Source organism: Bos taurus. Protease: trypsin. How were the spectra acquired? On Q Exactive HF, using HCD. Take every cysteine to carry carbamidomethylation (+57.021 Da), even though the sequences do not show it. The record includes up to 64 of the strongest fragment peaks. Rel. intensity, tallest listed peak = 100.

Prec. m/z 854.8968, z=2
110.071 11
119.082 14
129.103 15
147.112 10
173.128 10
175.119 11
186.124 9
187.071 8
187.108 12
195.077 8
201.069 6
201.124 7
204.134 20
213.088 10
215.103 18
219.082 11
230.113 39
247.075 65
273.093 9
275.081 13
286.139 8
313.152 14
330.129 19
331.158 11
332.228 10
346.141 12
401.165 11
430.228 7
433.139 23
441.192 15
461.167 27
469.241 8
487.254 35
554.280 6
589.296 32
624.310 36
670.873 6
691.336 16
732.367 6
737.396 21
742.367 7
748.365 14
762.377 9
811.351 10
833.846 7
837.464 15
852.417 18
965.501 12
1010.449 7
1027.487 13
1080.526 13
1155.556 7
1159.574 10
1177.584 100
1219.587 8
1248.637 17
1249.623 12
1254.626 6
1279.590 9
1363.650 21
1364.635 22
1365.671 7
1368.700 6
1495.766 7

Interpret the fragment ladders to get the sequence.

The precursor, m/z 854.8968 with charge state 2+, has neutral mass 1707.779 Da.

y ladder, read from the C-terminal end, beginning with water plus a proton (19.018):
y1 147.112: +128.094 = K
y2 204.134: +57.022 = G
y4 430.228: +226.094 = a gap (could be E + P, in either order)
y5 487.254: +57.026 = G
y6 624.310: +137.056 = H
y7 737.396: +113.086 = L/I
y8 852.417: +115.021 = D
y9 965.501: +113.084 = L/I
y10 1080.526: +115.025 = D
y11 1177.584: +97.058 = P
y12 1248.637: +71.053 = A
y13 1363.650: +115.013 = D
Between the last y ion and the whole peptide (MH+): 345.14 = a gap (residues unknown)

b-ion series, N-terminus onward, starting at 1.007 (a proton):
b2 247.075: +246.068 = a gap (could be D + M, in either order)
b3 346.141: +99.066 = V
b4 461.167: +115.026 = D

That gives [gap 246.068]VDAPDLDLHG[gap 226.094]GK; these steps do not settle the rest. L is written for L/I.

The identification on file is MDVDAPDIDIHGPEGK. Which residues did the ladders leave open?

246.068 Da is MD, whose residues add up to 246.067.
226.094 Da is PE, whose residues add up to 226.095.
Peptide mass: 1707.777 Da (calculated).

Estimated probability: 99%
Peak annotations: 147.112 is y_1, 204.134 is y_2, 430.228 is y_4, 487.254 is y_5, 624.310 is y_6, 737.396 is y_7, 852.417 is y_8, 965.501 is y_9, 1080.526 is y_10, 1177.584 is y_11, 589.296 is y_11++, 1248.637 is y_12, 1363.650 is y_13, 247.075 is b_2, 346.141 is b_3, 461.167 is b_4, 129.103 is y_1-H2O, 186.124 is y_2-H2O, 187.108 is y_2-NH3, 469.241 is y_5-H2O, 1159.574 is y_11-H2O, 219.082 is a_2, 187.071 is internal-DA, 213.088 is internal-PD, 215.103 is internal-DV, 286.139 is internal-VDA, 330.129 is internal-DVD, 401.165 is internal-DVDA, 554.280 is internal-PDIDI, 691.336 is internal-PDIDIH, 110.071 is Imm-H